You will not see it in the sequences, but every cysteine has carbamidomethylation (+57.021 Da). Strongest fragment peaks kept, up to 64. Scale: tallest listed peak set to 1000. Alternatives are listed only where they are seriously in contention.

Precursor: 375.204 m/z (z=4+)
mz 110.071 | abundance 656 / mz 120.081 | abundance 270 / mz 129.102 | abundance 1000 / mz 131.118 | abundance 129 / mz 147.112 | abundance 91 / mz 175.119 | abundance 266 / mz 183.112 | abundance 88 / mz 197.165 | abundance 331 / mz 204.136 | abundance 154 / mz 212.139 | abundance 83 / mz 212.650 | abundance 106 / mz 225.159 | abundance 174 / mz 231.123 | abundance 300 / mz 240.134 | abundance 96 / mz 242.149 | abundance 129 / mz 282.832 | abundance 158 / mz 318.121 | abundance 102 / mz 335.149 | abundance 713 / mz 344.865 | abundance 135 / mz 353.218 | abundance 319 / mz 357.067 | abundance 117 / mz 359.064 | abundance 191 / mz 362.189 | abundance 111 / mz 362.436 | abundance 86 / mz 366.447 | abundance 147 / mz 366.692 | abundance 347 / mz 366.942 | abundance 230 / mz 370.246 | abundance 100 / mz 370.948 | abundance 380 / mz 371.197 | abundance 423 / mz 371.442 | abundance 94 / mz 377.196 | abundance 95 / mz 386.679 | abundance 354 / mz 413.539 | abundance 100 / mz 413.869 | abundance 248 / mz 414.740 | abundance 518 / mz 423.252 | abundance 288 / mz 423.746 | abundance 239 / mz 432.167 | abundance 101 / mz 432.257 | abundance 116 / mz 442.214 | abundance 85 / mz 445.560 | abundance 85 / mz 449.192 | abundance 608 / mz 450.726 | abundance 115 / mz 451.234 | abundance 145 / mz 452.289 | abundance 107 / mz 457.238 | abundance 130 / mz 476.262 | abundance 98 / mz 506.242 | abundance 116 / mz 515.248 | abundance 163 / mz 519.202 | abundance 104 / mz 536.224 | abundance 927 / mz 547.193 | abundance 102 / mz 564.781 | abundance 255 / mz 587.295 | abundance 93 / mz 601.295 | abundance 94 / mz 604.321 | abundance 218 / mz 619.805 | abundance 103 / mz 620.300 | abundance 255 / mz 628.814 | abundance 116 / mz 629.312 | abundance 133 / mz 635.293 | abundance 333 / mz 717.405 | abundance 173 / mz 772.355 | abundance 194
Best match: KIQVEKHVSNCR [high, 99%]
Modifications: only the fixed ones | Cleavages seen: 11 of 11 | Taxon: Mus musculus | Precursor neutral mass: 1496.787 Da | Order taken from the database: none
Fragment annotation: {"536.224": "y4", "335.149": "y2", "110.071": "Imm-H", "449.192": "y3", "371.197": "precursor-NH3 4+ isotope", "370.948": "precursor-NH3 4+", "386.679": "y6 2+", "635.293": "y5", "353.218": "b3-NH3", "423.252": "b7-H2O 2+", "175.119": "y1", "564.781": "y9 2+", "620.300": "y10-NH3 2+", "423.746": "b7-NH3 2+", "772.355": "y6", "225.159": "b2-NH3", "515.248": "y8 2+", "629.312": "y10 2+ isotope", "457.238": "y11 3+", "242.149": "int(IQ)", "628.814": "y10 2+", "432.257": "b7 2+", "506.242": "y8-H2O 2+", "450.726": "y7 2+", "452.289": "b4-NH3", "519.202": "y4-NH3", "619.805": "y10-H2O 2+", "318.121": "y2-NH3", "432.167": "y3-NH3", "370.246": "b3", "371.442": "precursor-NH3 4+ 2nd isotope", "442.214": "y7-NH3 2+"}

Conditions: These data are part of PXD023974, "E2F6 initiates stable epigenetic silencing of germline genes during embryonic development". Sampled organism(s): Mus musculus. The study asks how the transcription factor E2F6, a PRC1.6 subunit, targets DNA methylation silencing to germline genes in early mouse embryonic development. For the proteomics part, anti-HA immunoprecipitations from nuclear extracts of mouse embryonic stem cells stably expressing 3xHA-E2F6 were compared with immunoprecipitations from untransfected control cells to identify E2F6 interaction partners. Conditions of this sample: strain: E14TG2a embryonic stem cells; material: nuclear extract; genotype: 3xHA-E2F6 expressing; treatment: anti-HA immunoprecipitation. The mass spectrometer was Q Exactive Plus.